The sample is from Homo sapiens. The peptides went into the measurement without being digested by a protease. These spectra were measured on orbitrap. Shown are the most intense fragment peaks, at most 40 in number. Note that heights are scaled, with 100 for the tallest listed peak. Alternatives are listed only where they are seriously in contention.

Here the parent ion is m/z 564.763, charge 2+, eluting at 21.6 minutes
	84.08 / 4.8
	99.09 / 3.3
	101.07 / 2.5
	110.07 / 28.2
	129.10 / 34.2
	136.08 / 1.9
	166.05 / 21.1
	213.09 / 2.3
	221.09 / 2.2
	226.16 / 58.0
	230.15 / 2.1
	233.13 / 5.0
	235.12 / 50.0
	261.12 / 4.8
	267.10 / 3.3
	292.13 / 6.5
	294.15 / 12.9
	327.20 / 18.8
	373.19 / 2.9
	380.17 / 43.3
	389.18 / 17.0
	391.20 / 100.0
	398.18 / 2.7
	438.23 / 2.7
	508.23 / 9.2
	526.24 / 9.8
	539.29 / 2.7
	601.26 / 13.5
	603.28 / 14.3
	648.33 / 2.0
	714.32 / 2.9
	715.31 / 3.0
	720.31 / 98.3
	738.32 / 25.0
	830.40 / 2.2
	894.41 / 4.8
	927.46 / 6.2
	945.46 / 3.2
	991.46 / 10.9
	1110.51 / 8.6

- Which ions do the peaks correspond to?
  166.05 is y(1) +M[+15.9949], 294.15 is y(2) +K, 391.20 is y(3) +P, 603.28 is y(5) +PD, 894.41 is y(7) +YQ, 991.46 is y(8) +P, 235.12 is b(2) +HP, 398.18 is b(3) +Y, 526.24 is b(4) +Q, 738.32 is b(6) +PD, 230.15 is y(2)-CH4SO, 327.20 is y(3)-CH4SO, 373.19 is y(3)-H2O, 539.29 is y(5)-CH4SO, 714.32 is y(6)-NH3, 830.40 is y(7)-CH4SO, 927.46 is y(8)-CH4SO, 380.17 is b(3)-H2O, 508.23 is b(4)-H2O, 720.31 is b(6)-H2O, 945.46 is b(8)-H2O, 213.09 is internal PD, 226.16 is internal PK, 233.13 is internal PY-CO, 261.12 is internal PY, 292.13 is internal YQ, 389.18 is internal PYQ, 438.23 is internal PDPK, 601.26 is internal PYQPD, 84.08 is Imm-K-NH3, 101.07 is Imm-Q, 110.07 is Imm-H, 136.08 is Imm-Y

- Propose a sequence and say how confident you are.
  HPYQPDPKM[+15.9949]
Confidence in the match: firm

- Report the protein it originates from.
  E3 SUMO-protein ligase CBX4 (CBX4, O00257), residues 160 to 168.